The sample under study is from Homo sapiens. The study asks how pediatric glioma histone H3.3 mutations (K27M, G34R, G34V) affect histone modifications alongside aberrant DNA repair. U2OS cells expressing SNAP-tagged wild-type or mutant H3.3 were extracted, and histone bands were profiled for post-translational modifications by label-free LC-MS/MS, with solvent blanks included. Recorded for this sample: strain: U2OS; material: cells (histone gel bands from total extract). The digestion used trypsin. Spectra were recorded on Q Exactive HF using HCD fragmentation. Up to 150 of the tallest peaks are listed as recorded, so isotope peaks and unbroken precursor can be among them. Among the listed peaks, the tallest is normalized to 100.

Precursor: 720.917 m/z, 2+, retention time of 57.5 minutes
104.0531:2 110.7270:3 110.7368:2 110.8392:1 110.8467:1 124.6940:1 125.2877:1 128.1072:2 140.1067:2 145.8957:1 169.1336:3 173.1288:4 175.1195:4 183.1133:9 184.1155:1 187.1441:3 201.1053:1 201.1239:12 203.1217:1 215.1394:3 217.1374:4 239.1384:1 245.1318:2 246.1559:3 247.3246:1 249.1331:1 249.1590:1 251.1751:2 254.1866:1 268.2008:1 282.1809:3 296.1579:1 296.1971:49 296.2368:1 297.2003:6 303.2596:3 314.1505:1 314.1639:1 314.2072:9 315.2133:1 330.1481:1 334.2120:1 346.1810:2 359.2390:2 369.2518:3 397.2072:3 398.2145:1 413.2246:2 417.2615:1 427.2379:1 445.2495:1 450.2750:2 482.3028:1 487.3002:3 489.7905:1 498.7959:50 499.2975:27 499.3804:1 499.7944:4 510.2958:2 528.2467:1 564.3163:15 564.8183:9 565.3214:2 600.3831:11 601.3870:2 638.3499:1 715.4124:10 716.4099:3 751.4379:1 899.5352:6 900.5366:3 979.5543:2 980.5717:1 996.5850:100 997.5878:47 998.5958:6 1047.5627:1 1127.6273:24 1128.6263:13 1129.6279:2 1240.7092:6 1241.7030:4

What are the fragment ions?
175.1195 is y1 | 246.1559 is y2 | 359.2390 is y3 | 487.3002 is y4 | 600.3831 is y5 | 715.4124 is y6 | 899.5352 is y7 | 450.2750 is y7^2+ | 996.5850 is y8 | 498.7959 is y8^2+ | 1127.6273 is y9 | 564.3163 is y9^2+ | 1240.7092 is y10 | 201.1239 is b2 | 314.2072 is b3 | 445.2495 is b4 | 979.5543 is y8-NH3 | 489.7905 is y8-H2O^2+ | 183.1133 is b2-H2O | 296.1971 is b3-H2O | 427.2379 is b4-H2O | 173.1288 is a2 | 187.1441 is internal TI-CO | 215.1394 is internal TI | 217.1374 is internal IM-CO | 245.1318 is internal IM | 254.1866 is internal PK(prop)-CO | 282.1809 is internal PK(prop) | 346.1810 is internal TIM | 397.2072 is internal PK(prop)D | 413.2246 is internal MPK(prop) | 510.2958 is internal PK(prop)DI | 528.2467 is internal MPK(prop)D | 638.3499 is internal PK(prop)DIQ | 751.4379 is internal PK(prop)DIQL | 104.0531 is M immonium | 184.1155 is b2-H2O iso1 | 297.2003 is b3-H2O iso1 | 315.2133 is b3 iso1 | 398.2145 is internal PK(prop)D iso1 | 499.2975 is y8^2+ iso1 | 499.7944 is y8^2+ iso2 | 564.8183 is y9^2+ iso1 | 565.3214 is y9^2+ iso2 | 601.3870 is y5 iso1 | 716.4099 is y6 iso1 | 900.5366 is y7 iso1 | 997.5878 is y8 iso1 | 998.5958 is y8 iso2 | 1128.6263 is y9 iso1 | 1129.6279 is y9 iso2 | 1241.7030 is y10 iso1

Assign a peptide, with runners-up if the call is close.
VTIMPK(prop)DIQLAR
Confidence: 0.90